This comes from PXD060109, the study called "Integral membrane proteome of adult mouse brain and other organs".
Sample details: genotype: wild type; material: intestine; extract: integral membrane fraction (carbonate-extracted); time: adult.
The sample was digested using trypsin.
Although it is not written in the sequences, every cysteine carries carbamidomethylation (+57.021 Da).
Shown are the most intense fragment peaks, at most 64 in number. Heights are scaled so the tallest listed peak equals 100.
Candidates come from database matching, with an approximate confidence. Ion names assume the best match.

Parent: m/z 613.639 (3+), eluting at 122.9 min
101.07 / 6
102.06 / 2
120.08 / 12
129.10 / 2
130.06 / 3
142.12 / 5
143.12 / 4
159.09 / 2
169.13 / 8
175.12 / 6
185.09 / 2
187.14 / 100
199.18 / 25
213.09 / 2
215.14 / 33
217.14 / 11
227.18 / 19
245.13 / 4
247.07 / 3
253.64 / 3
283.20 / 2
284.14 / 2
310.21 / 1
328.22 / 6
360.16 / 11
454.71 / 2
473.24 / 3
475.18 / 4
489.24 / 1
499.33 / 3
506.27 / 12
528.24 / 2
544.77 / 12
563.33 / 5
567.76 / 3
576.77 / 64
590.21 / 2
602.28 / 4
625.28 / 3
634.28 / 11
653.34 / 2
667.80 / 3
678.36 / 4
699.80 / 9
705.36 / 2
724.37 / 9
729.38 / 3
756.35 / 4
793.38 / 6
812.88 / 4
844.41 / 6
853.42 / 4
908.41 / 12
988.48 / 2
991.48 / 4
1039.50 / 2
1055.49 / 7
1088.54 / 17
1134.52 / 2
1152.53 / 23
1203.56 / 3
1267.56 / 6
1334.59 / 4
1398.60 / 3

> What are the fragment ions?
187.14	a2
576.77	y9 2+
215.14	b2
199.18	internal II-CO
1152.53	y9
227.18	internal II
1088.54	y9-CH4SO
120.08	F immonium
544.77	y9-CH4SO 2+
908.41	y7
634.28	y10 2+
360.16	internal LMD
217.14	internal PF-CO
699.80	y11 2+
1055.49	y8
1267.56	y10
844.41	y7-CH4SO
793.38	y6
175.12	y1
328.22	b3
563.33	y4
678.36	y5
756.35	y12 2+
1334.59	y11-CH4SO
602.28	y10-CH4SO 2+
991.48	y8-CH4SO
812.88	y13 2+
475.18	internal DPFD
245.13	internal PF
1203.56	y10-CH4SO
567.76	y9-H2O 2+
1398.60	y11
247.07	internal MD
473.24	internal ILMD
667.80	y11-CH4SO 2+
499.33	y4-CH4SO
625.28	y10-H2O 2+
528.24	y8 2+
1134.52	y9-H2O
213.09	internal DP
454.71	y7 2+
185.09	internal DP-CO
590.21	internal PFDDD
310.21	b3-H2O

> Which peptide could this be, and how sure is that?
TIILMDPFDDDLM[+15.9949]KR
Chance of being right: 99%
Likely co-fragmented peptide: KFDLNSPWEAFPAYR (3+, m/z 614.31): y4 506.27, y5 653.34, b6 705.36, y7 853.42, b8 988.48, y8 1039.50